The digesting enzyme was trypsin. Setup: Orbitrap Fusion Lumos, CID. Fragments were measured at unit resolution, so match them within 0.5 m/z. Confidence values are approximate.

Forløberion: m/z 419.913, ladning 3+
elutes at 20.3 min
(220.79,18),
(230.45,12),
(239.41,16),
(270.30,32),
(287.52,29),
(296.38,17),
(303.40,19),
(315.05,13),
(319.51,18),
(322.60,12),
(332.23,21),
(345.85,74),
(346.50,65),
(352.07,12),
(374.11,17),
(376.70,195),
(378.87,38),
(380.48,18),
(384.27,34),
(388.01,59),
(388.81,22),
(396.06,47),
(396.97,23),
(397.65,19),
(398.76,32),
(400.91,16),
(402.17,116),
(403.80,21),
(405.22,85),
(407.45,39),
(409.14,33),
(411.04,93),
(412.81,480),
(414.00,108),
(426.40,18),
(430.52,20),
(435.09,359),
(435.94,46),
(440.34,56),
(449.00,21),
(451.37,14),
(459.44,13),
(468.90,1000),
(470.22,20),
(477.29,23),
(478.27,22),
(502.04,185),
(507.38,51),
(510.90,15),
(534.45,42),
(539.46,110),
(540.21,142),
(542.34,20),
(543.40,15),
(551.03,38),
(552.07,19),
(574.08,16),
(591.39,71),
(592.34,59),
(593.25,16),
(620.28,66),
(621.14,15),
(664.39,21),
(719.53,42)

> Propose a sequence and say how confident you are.
(+304.21)-SDLVVHQR, high, 90%

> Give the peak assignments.
m/z 270.30: y4^2
m/z 376.70: y6^2
m/z 440.34: y3
m/z 507.38: b2
m/z 539.46: y4
m/z 719.53: b4

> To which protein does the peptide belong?
Zinc finger protein 672 (ZNF672, Q499Z4), residues 296 to 303.

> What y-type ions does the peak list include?
y3, y4 and y6.